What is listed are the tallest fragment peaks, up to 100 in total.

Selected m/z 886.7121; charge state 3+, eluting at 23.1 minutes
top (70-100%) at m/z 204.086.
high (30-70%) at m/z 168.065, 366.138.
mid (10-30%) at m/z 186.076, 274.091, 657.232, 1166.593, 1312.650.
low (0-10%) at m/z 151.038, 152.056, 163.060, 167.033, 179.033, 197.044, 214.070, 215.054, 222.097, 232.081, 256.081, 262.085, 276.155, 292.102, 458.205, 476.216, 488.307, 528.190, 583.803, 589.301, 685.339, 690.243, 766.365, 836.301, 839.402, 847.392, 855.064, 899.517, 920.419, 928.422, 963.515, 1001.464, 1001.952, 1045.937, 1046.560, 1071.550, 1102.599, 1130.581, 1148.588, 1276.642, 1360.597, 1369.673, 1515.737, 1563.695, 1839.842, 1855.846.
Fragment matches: 276.155 [y2]; 488.307 [y4]; 262.085 [b2]; 476.216 [b4]; 589.301 [b5]; 458.205 [b4-H2O]; 168.065 [ox HexNAc-2H2O]; 186.076 [ox HexNAc-H2O]; 204.086 [ox HexNAc]; 274.091 [ox NeuAc-H2O]; 292.102 [ox NeuAc]; 366.138 [ox HexHexNAc]; 528.190 [ox Hex2HexNAc]; 583.803 [Y1 2+]; 657.232 [ox HexHexNAcNeuAc]; 685.339 [Y2 2+]; 766.365 [Y3 2+]; 847.392 [Y4 2+]; 928.422 [Y5 2+]; 963.515 [Y0]; 1166.593 [Y1]; 1312.650 [Y1+Fuc]; 1369.673 [Y2]; 1515.737 [Y2+Fuc]; 1855.846 [Y5]
Likeliest peptide: N[Glycan:HexNAc3Hex4Fuc1NeuAc1]M[Oxidation]TLLVEK
Probability correct: 0.90
Formula: C106H180N14O61S; Theoretical neutral mass: 2657.1134 Da; Precursor mass error: +0.4 ppm; Share of listed intensity explained: 83%; Bond coverage: 4 of 7; Neutral mass: 2657.114 Da

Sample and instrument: Protein digestion was performed with trypsin. Note that fragmentation was by HCD.